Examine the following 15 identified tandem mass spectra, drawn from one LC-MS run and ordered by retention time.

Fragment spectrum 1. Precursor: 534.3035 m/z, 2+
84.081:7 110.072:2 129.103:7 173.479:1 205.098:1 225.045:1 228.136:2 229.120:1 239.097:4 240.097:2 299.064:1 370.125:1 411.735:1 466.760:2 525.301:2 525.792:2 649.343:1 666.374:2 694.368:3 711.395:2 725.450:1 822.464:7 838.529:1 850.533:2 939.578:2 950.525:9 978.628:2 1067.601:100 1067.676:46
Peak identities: Imm-K-17 at 84.081; Imm-H at 110.072; y2-18 at 228.136; y2-17 at 229.120; b7^2+ at 411.735; b8-18^2+ at 466.760; p-18^2+ at 525.301; p-17^2+ at 525.792; b6 at 694.368; b7 at 822.464; b8 at 950.525; p at 1067.601
Top candidate: RLHTGEKQV (90%)

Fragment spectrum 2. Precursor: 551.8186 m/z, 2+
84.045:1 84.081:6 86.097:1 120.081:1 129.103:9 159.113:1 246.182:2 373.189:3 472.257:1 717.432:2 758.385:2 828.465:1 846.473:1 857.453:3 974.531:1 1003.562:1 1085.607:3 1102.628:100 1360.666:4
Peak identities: Imm-E-18 at 84.045; Imm-K-17 at 84.081; Imm-F at 120.081; y2 at 246.182; y6 at 717.432; b6 at 758.385; y7-18 at 828.465; y7 at 846.473; b7 at 857.453; y8 at 974.531; p at 1102.628
Top candidate: KQEPFQVKV (90%)

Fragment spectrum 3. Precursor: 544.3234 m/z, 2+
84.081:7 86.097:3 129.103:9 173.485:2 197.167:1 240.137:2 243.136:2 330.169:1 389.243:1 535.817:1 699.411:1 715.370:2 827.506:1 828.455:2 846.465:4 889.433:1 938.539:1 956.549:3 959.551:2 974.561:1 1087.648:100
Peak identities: Imm-K-17 at 84.081; Imm-L/I at 86.097; y2-18 at 243.136; y3 at 389.243; p-17^2+ at 535.817; b6 at 699.411; b7 at 827.506; y7-18 at 828.455; y7 at 846.465; b8-18 at 938.539; b8 at 956.549; y8 at 959.551; p at 1087.648
Top candidate: KITDLQKEL (90%)

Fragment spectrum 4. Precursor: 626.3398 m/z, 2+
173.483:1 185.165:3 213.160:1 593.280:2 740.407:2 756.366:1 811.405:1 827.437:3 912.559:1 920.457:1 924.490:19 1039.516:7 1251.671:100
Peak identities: a2 at 185.165; b2 at 213.160; internal PSHRD at 593.280; y6 at 740.407; y7 at 827.437; b8 at 920.457; y8 at 924.490; y9 at 1039.516; p at 1251.671
Top candidate: VLDPSHRDISL (99%)

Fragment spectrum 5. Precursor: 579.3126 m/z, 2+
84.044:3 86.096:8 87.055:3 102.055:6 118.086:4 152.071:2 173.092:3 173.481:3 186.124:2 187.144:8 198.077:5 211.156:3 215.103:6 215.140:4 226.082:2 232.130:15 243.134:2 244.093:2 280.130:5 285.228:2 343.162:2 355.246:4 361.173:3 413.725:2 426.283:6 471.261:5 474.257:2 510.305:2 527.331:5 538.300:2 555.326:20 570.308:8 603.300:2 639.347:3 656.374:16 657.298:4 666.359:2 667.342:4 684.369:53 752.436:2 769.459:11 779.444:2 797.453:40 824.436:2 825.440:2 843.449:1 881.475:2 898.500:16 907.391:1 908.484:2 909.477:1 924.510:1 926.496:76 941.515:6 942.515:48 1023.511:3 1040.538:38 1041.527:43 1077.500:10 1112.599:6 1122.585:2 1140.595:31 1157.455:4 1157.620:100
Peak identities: Imm-E-18 at 84.044; Imm-L/I at 86.096; Imm-N at 87.055; Imm-E at 102.055; y1 at 118.086; y2-17 at 215.103; internal EL-28 at 215.140; internal EN-18 at 226.082; y2 at 232.130; internal EL at 243.134; internal EN at 244.093; y3-18 at 343.162; b3 at 355.246; y3 at 361.173; b4 at 426.283; y4 at 474.257; a5 at 527.331; b5-17 at 538.300; b5 at 555.326; p-18^2+ at 570.308; y5 at 603.300; a6 at 656.374; b6-18 at 666.359; b6-17 at 667.342; b6 at 684.369; a7 at 769.459; b7-18 at 779.444; b7 at 797.453; a8 at 898.500; b8-18 at 908.484; b8-17 at 909.477; b8 at 926.496; b9-17 at 1023.511; b9 at 1040.538; p at 1157.620
Top candidate: RVVAEELENV (99%)

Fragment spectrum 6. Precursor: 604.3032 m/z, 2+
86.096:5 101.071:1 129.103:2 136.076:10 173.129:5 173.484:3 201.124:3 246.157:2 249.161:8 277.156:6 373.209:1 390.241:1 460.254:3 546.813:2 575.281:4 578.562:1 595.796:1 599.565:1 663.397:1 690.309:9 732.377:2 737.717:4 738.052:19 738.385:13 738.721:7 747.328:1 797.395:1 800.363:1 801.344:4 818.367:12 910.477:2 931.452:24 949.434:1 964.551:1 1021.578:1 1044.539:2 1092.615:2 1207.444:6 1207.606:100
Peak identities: Imm-L/I at 86.096; Imm-Q at 101.071; Imm-Y at 136.076; y2 at 246.157; a2 at 249.161; b2 at 277.156; b3 at 390.241; y4 at 460.254; y5 at 575.281; p-17^2+ at 595.796; y6 at 690.309; y7-18 at 800.363; y7-17 at 801.344; y7 at 818.367; y8 at 931.452; y9 at 1044.539; p at 1207.606
Top candidate: YLLQDDVDRA (99%)

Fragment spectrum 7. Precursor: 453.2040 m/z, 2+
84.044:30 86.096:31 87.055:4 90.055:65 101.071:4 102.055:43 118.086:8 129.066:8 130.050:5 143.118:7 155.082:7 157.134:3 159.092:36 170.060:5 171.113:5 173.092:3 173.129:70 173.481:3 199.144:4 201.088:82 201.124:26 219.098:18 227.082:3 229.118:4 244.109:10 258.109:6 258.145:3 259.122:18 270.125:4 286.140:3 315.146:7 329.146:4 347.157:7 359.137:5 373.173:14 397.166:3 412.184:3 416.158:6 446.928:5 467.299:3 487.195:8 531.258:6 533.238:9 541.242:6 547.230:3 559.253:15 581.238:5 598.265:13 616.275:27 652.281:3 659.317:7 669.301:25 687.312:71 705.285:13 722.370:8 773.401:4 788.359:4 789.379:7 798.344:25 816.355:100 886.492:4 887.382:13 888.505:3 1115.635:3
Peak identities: Imm-E-18 at 84.044; Imm-L/I at 86.096; y1 at 90.055; internal GA-28 at 101.071; Imm-E at 102.055; internal GA at 129.066; internal LG-28 at 143.118; Imm-W at 159.092; internal LG at 171.113; a2 at 173.129; y2-18 at 201.088; b2 at 201.124; y2 at 219.098; internal WG at 244.109; internal GAE at 258.109; b3 at 258.145; internal LGD at 286.140; internal WGA at 315.146; y4-18 at 329.146; y4 at 347.157; internal GDW at 359.137; b4 at 373.173; internal GDWG at 416.158; a5 at 531.258; y5 at 533.238; b5-18 at 541.242; b5 at 559.253; b6-18 at 598.265; b6 at 616.275; a7 at 659.317; b7-18 at 669.301; b7 at 687.312; y7 at 705.285; a8 at 788.359; b8-18 at 798.344; b8 at 816.355
Top candidate: SLGDWGAEA (99%)

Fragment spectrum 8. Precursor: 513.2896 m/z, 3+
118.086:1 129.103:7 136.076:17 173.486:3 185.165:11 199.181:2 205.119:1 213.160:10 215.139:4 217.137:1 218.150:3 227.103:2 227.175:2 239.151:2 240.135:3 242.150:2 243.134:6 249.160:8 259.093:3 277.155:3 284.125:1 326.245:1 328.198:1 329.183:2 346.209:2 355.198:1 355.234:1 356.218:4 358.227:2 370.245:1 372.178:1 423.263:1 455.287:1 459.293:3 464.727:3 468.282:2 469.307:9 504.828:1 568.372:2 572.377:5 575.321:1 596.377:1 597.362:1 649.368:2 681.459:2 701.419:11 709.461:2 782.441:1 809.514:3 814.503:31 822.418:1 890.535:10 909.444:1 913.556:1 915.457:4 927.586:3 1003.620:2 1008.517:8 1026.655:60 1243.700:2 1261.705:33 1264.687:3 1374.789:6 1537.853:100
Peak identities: Imm-Y at 136.076; a2 at 249.160; b2 at 277.155; y3 at 423.263; y7 at 890.535; y8 at 1003.620; b10 at 1243.700; y10 at 1261.705; y11 at 1374.789; p at 1537.853
Top candidate: YLEELPEKLKLY (99%)
Probably mixed in: VLIEILQKA (2+, m/z 513.83): b2 at 213.160; y2 at 218.150; b3 at 326.245; y3 at 346.209; b4 at 455.287; y4 at 459.293; b5 at 568.372; y5 at 572.377; b6 at 681.459; y6 at 701.419; b7 at 809.514; y7 at 814.503; y8 at 927.586

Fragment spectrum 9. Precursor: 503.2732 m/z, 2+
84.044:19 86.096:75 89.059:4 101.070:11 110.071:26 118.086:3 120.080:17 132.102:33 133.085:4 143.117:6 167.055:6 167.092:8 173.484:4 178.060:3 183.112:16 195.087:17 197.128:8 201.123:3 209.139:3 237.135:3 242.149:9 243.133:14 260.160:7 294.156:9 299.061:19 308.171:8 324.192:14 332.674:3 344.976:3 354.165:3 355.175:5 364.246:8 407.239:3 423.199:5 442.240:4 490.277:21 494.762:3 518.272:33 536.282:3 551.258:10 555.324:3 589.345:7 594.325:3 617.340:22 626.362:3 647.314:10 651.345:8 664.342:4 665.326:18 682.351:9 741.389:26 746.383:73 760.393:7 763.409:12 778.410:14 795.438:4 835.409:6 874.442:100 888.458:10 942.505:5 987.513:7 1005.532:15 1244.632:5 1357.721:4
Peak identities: a1 at 84.044; Imm-L/I at 86.096; Imm-Q at 101.070; Imm-H at 110.071; y1 at 132.102; internal GH-28 at 167.092; a2 at 183.112; internal GH at 195.087; internal HV-28 at 209.139; internal HV at 237.135; y2-18 at 242.149; y2-17 at 243.133; y2 at 260.160; internal GHV at 294.156; internal LGH at 308.171; b3 at 324.192; y6-18^2+ at 332.674; internal VLGH at 407.239; internal GHVE at 423.199; a5 at 490.277; p-17^2+ at 494.762; b5 at 518.272; a6 at 589.345; b6 at 617.340; y6-18 at 664.342; y6-17 at 665.326; y6 at 682.351; b7 at 746.383; y7-17 at 778.410; y7 at 795.438; b8 at 874.442; p at 1005.532
Top candidate: (-17.03)-QVLGHVEQL (99%)

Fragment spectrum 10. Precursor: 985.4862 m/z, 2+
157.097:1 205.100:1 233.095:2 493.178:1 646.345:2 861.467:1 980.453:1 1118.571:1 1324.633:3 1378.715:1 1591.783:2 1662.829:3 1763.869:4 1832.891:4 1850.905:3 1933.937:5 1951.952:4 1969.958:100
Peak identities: a2 at 205.100; b2 at 233.095; b4 at 493.178; y7 at 646.345; y9 at 861.467; b8 at 980.453; y11 at 1118.571; b11 at 1324.633; y13 at 1378.715; b14 at 1591.783; b15 at 1662.829; b16 at 1763.869; b17-18 at 1832.891; b17 at 1850.905; p at 1969.958
Top candidate: TMMEVFLQEKSPAVATST (99%)

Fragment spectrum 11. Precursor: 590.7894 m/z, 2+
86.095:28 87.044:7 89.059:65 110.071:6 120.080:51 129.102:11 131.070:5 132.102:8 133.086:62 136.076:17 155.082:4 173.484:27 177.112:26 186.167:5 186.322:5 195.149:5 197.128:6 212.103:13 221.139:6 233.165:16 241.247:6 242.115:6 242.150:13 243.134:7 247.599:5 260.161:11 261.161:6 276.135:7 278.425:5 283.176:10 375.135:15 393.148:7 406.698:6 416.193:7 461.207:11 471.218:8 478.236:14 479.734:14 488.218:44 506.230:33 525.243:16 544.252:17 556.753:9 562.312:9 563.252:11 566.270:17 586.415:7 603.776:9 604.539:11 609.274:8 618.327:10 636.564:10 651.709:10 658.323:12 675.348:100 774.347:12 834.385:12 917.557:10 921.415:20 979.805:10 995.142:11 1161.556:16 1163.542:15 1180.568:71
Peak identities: Imm-L/I at 86.095; Imm-F at 120.080; y1 at 132.102; b3-64 at 242.115; y2-18 at 242.150; y2-17 at 243.134; y2 at 260.161; b4-18 at 375.135; b4 at 393.148; internal GPNF at 416.193; a5 at 478.236; b5-18 at 488.218; b5 at 506.230; b6 at 563.252; y5 at 618.327; y6-17 at 658.323; y6 at 675.348; b8 at 774.347; b9 at 921.415; p at 1180.568
Top candidate: TGM(+15.99)SIGPNFQL (99%)

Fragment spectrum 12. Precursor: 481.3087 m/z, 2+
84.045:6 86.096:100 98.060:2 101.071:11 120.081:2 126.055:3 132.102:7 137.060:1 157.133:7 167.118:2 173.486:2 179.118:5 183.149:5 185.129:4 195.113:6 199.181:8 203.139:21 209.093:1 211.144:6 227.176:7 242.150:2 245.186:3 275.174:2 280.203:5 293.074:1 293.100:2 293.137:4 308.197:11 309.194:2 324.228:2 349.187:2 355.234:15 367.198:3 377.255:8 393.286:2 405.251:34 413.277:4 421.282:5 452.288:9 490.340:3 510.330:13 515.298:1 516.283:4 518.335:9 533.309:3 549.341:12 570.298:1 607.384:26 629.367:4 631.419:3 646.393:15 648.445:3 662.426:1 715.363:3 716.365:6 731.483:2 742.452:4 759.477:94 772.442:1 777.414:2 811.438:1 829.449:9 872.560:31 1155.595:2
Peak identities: Imm-Q-17 at 84.045; Imm-L/I at 86.096; Imm-Q at 101.071; internal PP-28 at 167.118; internal PL-28 at 183.149; y2-18 at 185.129; internal PP at 195.113; a2 at 199.181; y2 at 203.139; internal PL at 211.144; b2 at 227.176; internal LQ at 242.150; internal PPL at 308.197; internal PLL at 324.228; b3 at 355.234; internal PPPL at 405.251; y4 at 413.277; internal PPLL at 421.282; b4 at 452.288; y5 at 510.330; internal PPPLL at 518.335; b5 at 549.341; y6 at 607.384; b6-17 at 629.367; b6 at 646.393; a7 at 731.483; b7-17 at 742.452; b7 at 759.477; b8 at 872.560
Top candidate: LLQPPPLLA (99%)

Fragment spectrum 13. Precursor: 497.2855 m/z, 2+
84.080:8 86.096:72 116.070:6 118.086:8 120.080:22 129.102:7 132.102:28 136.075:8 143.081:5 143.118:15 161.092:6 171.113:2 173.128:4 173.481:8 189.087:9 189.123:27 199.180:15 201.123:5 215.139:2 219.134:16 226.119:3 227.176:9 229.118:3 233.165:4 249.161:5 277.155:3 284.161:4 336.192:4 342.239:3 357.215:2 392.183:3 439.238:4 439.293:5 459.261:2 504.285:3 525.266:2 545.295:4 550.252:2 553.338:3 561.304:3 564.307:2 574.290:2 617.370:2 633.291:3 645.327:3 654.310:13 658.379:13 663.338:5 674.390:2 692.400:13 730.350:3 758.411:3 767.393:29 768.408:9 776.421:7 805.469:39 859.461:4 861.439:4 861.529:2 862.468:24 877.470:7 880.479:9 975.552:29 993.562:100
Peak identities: Imm-K-17 at 84.080; Imm-L/I at 86.096; Imm-F at 120.080; y1 at 132.102; a2 at 161.092; y2-18 at 171.113; b2 at 189.087; y2 at 189.123; internal DL-28 at 201.123; internal TL at 215.139; internal DL at 229.118; b3-18 at 284.161; y3 at 336.192; internal LKD at 357.215; internal KDLF at 504.285; b5 at 545.295; y5 at 564.307; b6 at 658.379; y6-18 at 674.390; y6 at 692.400; b8 at 862.468; p at 993.562
Top candidate: STLKDLFGL (99%)

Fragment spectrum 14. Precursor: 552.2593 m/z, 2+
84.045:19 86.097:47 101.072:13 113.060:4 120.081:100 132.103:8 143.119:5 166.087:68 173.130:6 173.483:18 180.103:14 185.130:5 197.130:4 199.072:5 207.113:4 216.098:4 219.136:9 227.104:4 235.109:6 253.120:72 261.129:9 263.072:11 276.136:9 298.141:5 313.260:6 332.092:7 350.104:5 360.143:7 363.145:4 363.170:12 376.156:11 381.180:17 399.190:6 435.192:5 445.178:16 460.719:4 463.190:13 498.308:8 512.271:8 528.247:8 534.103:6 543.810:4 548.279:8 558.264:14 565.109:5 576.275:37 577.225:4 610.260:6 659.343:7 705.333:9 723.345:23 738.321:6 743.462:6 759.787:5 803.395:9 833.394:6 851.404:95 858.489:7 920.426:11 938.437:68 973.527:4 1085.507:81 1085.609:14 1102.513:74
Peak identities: Imm-Q-17 at 84.045; Imm-L/I at 86.097; Imm-Q at 101.072; Imm-F at 120.081; y1 at 166.087; b2-64 at 197.130; internal QS at 216.098; y2-18 at 235.109; y2 at 253.120; b2 at 261.129; internal M(+15.99)D at 263.072; internal FQ at 276.136; internal M(+15.99)DS-18 at 332.092; internal M(+15.99)DS at 350.104; y3-18 at 363.170; b3 at 376.156; y3 at 381.180; b4-64 at 399.190; a4 at 435.192; b4-18 at 445.178; b4 at 463.190; y4 at 528.247; a5 at 548.279; b5-18 at 558.264; b5 at 576.275; b6-64 at 659.343; b6-18 at 705.333; b6 at 723.345; b7-18 at 833.394; b7 at 851.404; b8-18 at 920.426; b8 at 938.437
Top candidate: IM(+15.99)DSLFQSF (99%)

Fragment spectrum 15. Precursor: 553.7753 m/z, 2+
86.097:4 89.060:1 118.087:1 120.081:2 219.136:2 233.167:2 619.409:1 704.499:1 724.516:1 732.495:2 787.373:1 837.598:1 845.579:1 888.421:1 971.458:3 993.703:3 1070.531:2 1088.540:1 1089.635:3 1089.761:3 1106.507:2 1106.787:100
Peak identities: Imm-L/I at 86.097; y1 at 118.087; Imm-F at 120.081; y2 at 219.136; a2 at 233.167; b6 at 787.373; b7 at 888.421; b8-18 at 971.458
Top candidate: FITDFYTTV (90%)

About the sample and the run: Material from Homo sapiens was analysed. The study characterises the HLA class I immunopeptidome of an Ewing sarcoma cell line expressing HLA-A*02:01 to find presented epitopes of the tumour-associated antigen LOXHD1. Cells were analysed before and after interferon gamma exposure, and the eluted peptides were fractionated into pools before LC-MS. Conditions of this sample: run type: fraction series; strain: SK-N-MC expressing HLA-A*02:01; material: cells; health: Ewing sarcoma; treatment: untreated; extract: HLA class I peptides (bb7.2 immunoprecipitation); fraction: 8. These are peptides measured without any protease digest. Data were collected on Orbitrap Fusion.